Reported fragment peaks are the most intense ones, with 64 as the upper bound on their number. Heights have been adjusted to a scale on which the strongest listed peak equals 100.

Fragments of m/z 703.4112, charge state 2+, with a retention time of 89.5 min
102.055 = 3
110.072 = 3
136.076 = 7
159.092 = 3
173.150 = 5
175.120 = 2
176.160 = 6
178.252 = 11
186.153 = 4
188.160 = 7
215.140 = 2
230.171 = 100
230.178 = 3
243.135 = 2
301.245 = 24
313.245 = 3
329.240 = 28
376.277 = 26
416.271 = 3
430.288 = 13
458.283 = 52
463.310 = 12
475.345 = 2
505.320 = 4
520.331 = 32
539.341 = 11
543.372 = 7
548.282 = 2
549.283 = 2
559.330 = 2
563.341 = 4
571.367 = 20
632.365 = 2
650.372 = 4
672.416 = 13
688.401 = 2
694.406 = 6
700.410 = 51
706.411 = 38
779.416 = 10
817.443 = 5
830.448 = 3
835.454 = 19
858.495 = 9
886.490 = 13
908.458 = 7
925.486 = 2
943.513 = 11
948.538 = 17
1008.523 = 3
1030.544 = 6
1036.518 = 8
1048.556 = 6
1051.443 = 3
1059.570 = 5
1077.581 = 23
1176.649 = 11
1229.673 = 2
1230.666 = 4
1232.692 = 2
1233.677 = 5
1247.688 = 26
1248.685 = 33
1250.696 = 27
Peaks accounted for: Imm-E 102.055 | Imm-W 159.092 | int EL-CO 215.140 | cleaved tag 230.171 | int EL 243.135 | a_1 301.245 | b_1 329.240 | y_1 376.277 | a_2 430.288 | b_2 458.283 | y_2 463.310 | y_3 520.331 | a_3 543.372 | b_3 571.367 | a_4 672.416 | y_4-H2O 688.401 | precursor-H2O^2 694.406 | b_4 700.410 | y_4 706.411 | y_5-H2O 817.443 | y_5 835.454 | a_5 858.495 | b_5 886.490 | b_6 943.513 | y_6 948.538 | b_7 1030.544 | y_7-H2O 1059.570 | y_7 1077.581
Possible sequences:
* (tmt)-VELEWGSK(tmt) [near certain, 99%]
PTMs: a TMT 6/10/11-plex tag on the N-terminus and a TMT 6/10/11-plex tag on K8
Molecular formula: C59[13C]8H106N12[15N]2O18
Cleavages seen: 7 of 7
Protein: D-lactate dehydrogenase (cytochrome) (Dhaf_3228, B8G1J4)
Position in protein: 518-525
Residues the ladder does not order: none

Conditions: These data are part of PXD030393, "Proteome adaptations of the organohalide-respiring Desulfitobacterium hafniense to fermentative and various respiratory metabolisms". Sample from Desulfitobacterium hafniense DCB-2. Sample details: strain: DCB-2; material: cells; extract: OFF-Gel peptide fraction; fraction: 02. Digestion: trypsin. Instrument: Orbitrap Fusion Lumos (fragmentation by HCD).